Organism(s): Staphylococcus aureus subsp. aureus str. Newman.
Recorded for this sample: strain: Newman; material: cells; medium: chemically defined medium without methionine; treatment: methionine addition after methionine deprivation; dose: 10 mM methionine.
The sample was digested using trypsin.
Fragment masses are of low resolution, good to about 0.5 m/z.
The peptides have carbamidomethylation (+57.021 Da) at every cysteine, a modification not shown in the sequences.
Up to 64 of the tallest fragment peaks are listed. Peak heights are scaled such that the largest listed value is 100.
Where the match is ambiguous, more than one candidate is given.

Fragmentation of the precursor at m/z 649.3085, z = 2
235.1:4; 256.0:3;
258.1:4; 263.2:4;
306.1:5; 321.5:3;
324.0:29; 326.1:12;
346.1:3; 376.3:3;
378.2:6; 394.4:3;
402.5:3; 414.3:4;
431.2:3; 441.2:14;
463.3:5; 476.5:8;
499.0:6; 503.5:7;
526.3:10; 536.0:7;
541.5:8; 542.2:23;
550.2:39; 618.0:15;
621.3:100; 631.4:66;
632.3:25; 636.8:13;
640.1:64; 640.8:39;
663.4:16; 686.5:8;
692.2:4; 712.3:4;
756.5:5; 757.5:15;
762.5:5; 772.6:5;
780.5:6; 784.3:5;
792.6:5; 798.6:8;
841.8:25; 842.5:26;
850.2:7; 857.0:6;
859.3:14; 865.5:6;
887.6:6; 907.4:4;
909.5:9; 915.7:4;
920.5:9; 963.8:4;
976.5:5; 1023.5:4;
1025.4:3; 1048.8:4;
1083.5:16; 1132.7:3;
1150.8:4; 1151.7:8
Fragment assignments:
526.3,y4
663.4,y5
762.5,y6
1023.5,y8
772.6,b6
909.5,b7
1151.7,b9
640.1,prec-H2O++
Candidates:
* CNFNVHHLEK: toss-up
* CNFNVHHIEK: toss-up
Observed mass: 1296.602 Da